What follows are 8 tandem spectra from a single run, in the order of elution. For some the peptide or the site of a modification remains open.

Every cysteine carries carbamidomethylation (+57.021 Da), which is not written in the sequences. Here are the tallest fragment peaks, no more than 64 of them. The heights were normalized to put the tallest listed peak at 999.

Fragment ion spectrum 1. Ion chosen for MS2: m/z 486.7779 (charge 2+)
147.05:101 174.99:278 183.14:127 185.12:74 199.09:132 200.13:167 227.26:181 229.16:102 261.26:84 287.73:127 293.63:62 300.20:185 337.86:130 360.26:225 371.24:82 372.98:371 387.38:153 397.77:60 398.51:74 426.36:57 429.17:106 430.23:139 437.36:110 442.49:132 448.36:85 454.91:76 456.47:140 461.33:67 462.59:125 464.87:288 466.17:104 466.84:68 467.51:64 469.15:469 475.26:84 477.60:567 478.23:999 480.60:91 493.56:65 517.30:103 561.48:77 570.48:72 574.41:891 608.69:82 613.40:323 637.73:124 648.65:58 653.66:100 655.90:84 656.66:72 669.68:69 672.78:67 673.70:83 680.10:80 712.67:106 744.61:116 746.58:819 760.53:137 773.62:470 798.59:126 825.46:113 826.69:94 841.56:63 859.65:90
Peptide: LDAVGVKDR
Match confidence: fairly confident
Close rivals: none close
Calculated mass: 971.5400 Da | Peptide ends: one end was not made by the enzyme
Identified fragments: 174.99 is y1, 229.16 is b2, 287.73 is y5++, 300.20 is b3, 372.98 is y7++, 456.47 is b5, 478.23 is precursor-H2O++, 517.30 is y4, 574.41 is y5, 744.61 is y7, 798.59 is b8, 841.56 is y8-H2O, 859.65 is y8

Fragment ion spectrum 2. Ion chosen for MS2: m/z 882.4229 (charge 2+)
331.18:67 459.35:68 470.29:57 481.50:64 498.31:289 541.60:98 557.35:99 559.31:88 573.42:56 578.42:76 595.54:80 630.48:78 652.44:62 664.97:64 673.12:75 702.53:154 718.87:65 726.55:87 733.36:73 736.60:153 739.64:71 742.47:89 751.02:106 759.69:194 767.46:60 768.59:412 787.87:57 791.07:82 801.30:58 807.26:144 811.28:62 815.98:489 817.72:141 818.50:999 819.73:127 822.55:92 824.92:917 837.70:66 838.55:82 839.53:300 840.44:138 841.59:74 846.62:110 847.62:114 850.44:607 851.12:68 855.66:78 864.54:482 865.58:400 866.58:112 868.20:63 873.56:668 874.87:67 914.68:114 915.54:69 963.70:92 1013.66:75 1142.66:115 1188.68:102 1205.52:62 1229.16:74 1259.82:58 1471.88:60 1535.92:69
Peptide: unknown

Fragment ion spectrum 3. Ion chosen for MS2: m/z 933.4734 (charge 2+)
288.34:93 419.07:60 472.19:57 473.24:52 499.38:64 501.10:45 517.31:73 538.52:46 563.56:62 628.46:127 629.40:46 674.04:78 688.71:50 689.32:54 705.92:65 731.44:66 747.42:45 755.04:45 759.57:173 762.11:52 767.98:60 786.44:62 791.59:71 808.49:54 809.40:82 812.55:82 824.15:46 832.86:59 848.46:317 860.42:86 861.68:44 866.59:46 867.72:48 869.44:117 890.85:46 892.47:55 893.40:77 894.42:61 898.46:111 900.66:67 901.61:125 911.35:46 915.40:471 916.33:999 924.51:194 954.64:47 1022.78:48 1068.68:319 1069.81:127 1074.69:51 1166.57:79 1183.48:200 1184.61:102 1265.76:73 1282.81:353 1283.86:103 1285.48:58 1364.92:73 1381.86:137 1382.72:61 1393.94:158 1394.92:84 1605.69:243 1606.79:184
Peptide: AVAN[+0.9840]QVVDNYYRPDLK
Match confidence: leaning
Close rivals: AVANQ[+0.9840]VVDNYYRPDLK [doubtful]
Localization is not certain.
Protein: Large ribosomal subunit protein eL28z (RPL28A, O82204)
Identified fragments (first sequence): 628.46 is y5, 629.40 is y5 M+1, 791.59 is y6, 848.46 is y14++, 860.42 is b15++, 924.51 is precursor-H2O++, 954.64 is y7, 1068.68 is y8, 1069.81 is y8 M+1, 1166.57 is y9-NH3, 1183.48 is y9, 1184.61 is y9 M+1, 1265.76 is y10-NH3, 1282.81 is y10, 1283.86 is y10 M+1, 1364.92 is y11-NH3, 1381.86 is y11, 1382.72 is y11 M+1

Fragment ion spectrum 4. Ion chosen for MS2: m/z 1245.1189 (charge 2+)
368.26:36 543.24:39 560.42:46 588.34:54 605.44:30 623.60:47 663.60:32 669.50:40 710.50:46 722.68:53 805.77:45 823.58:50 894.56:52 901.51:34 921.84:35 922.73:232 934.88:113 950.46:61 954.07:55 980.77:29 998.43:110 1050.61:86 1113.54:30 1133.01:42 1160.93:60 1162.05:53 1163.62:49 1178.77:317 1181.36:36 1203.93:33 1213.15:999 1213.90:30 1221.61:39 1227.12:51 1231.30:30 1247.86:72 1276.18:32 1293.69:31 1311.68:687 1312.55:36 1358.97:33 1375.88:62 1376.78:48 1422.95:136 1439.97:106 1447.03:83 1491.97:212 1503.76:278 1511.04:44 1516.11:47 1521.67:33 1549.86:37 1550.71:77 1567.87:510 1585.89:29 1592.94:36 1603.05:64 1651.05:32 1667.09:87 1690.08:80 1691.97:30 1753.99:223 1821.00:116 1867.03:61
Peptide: IKYW[+31.9898]LSVGAQPTDTVESM[+15.9949]LFR
Match confidence: fairly confident
Close rivals: none close
Calculated mass: 2488.2308 Da
Identified fragments: 605.44 is b4-H2O, 623.60 is b4, 669.50 is y5, 823.58 is b6, 894.56 is a7, 922.73 is b7, 998.43 is y8, 1050.61 is b9, 1113.54 is y9, 1160.93 is b10-H2O, 1162.05 is b10-H2O M+1, 1178.77 is b10, 1247.86 is a11, 1293.69 is y11-H2O, 1311.68 is y11, 1312.55 is y11 M+1, 1358.97 is b12-H2O, 1422.95 is y12-NH3, 1439.97 is y12, 1491.97 is b13, 1511.04 is y13, 1549.86 is y14-H2O, 1567.87 is y14, 1592.94 is b14, 1667.09 is y15, 1691.97 is b15, 1753.99 is y16, 1821.00 is b16, 1867.03 is y17

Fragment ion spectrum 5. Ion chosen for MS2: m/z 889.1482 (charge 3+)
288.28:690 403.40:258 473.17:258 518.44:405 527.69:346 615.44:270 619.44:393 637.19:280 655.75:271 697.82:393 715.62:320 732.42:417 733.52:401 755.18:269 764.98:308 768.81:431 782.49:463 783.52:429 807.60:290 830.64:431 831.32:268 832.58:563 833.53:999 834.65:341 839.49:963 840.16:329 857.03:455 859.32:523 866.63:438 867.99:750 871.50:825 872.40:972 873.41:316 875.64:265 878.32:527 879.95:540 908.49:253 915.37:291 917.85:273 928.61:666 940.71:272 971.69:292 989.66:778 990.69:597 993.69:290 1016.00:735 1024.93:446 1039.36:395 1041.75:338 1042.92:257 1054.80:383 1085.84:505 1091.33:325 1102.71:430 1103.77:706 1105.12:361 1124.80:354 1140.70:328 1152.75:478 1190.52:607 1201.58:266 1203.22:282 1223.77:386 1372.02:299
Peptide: LVEFM[+15.9949]TGKDDKIAVLVGTITDDLR
Match confidence: fairly confident
Close rivals: none close
Calculated mass: 2664.4044 Da
Identified fragments: 288.28 is y2, 403.40 is y3, 518.44 is y4, 619.44 is y5, 637.19 is y12++, 697.82 is b12++, 732.42 is y6, 755.18 is b21+++, 782.49 is b14++, 831.32 is b23+++, 833.53 is y7, 834.65 is y7 M+1, 908.49 is b17-H2O++ or b17-NH3++, 971.69 is y9-H2O, 989.66 is y9, 990.69 is y9 M+1, 1016.00 is y19++, 1102.71 is y10, 1152.75 is b10, 1201.58 is y11

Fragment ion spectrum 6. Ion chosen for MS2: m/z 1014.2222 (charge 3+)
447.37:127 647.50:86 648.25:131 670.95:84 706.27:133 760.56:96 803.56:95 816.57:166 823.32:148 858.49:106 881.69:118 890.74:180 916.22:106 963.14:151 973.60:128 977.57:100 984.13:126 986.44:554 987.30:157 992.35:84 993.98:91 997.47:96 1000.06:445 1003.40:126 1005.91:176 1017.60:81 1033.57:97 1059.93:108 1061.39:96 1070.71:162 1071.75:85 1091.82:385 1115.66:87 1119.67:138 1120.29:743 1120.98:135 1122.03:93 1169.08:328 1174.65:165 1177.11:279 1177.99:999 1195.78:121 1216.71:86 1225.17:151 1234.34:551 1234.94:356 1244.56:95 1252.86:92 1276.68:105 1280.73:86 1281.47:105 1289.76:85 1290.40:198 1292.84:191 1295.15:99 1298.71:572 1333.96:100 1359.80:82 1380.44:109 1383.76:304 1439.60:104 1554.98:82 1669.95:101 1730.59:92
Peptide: M[+15.9949]EGIQLN[+0.9840]GPIPISFFSPPQLQTVILKR
Match confidence: doubtful
Close rivals: M[+15.9949]EGIQLNGPIPISFFSPPQLQ[+0.9840]TVILKR [doubtful]
Localization is not certain.
Identified fragments (first sequence): 447.37 is b4, 963.14 is b18-H2O++, 986.44 is y17++, 1070.71 is b10, 1071.75 is b10 M+1, 1119.67 is y20++, 1177.11 is y21++, 1195.78 is y10, 1280.73 is b12, 1292.84 is y11

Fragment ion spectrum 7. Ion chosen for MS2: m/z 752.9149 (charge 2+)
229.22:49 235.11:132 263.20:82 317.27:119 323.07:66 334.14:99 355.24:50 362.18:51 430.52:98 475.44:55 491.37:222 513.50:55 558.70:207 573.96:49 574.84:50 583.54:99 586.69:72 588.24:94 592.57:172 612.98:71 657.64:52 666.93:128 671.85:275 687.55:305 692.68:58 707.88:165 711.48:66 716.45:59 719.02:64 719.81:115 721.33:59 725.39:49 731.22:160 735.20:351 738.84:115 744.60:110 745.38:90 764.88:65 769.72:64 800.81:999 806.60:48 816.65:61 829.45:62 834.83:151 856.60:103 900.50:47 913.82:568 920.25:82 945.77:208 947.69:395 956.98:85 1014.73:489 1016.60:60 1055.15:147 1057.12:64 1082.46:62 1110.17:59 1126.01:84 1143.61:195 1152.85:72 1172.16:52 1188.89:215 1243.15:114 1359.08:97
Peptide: N[+0.9840]FVETIELQIGLK
Match confidence: confident
Close rivals: none close
Calculated mass: 1503.8185 Da | Protein: Large ribosomal subunit protein uL1z (RPL10AA, Q8VZB9)
Identified fragments: 263.20 is b2, 317.27 is y3, 430.52 is y4, 491.37 is b4, 558.70 is y5, 592.57 is b5, 671.85 is y6, 687.55 is b6-H2O, 800.81 is y7, 806.60 is a7, 816.65 is b7-H2O, 834.83 is b7, 913.82 is y8, 947.69 is b8, 1014.73 is y9, 1188.89 is b10, 1243.15 is y11, 1359.08 is b12

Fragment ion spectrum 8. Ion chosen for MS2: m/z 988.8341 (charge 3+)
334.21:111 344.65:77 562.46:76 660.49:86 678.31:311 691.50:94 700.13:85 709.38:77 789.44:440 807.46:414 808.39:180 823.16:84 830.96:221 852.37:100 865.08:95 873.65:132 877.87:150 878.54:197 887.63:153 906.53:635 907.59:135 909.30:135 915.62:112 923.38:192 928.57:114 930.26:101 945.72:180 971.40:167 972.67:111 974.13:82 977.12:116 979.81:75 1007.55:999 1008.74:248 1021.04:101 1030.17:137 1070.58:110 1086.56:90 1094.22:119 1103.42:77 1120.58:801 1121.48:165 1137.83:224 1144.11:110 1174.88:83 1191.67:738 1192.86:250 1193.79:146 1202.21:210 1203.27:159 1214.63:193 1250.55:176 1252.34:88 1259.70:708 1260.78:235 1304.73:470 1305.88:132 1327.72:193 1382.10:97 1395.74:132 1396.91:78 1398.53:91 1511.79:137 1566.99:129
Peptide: YGLLDESQNKLDYVLALTVENFLER with a sodium ion in place of a proton (+21.982 Da) (unlocalised)
Match confidence: fairly confident
Close rivals: none close
Identified fragments: 334.21 is b3, 562.46 is b5, 678.31 is y5, 700.13 is b12++, 789.44 is y6-H2O, 807.46 is y6, 808.39 is y6 M+1, 830.96 is b14++, 852.37 is y14++, 887.63 is b15++, 906.53 is y7, 907.59 is y7 M+1, 909.30 is y15++, 915.62 is y23+++, 923.38 is b16++, 979.81 is b17++, 1007.55 is y8, 1008.74 is y8 M+1, 1021.04 is b18-H2O++ or y17-H2O++, 1030.17 is b18++ or y17++, 1070.58 is b19-H2O++, 1094.22 is y18++, 1120.58 is y9, 1121.48 is y9 M+1, 1137.83 is y19++, 1144.11 is b20++, 1191.67 is y10, 1192.86 is y10 M+1, 1202.21 is y20++, 1259.70 is y21++, 1304.73 is y11, 1305.88 is y11 M+1, 1395.74 is b24++, 1398.53 is b12, 1566.99 is y13

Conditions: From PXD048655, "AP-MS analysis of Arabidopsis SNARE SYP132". Taxon: Arabidopsis thaliana. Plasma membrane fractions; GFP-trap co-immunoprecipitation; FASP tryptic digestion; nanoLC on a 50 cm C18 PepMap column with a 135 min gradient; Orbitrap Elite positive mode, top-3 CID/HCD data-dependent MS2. The sample: material: plasma membrane fraction, GFP-trap co-immunoprecipitate. For digestion, trypsin was used. The instrument was LTQ Orbitrap Elite, and the fragmentation method was CID. Fragment m/z values are accurate only to about 0.5.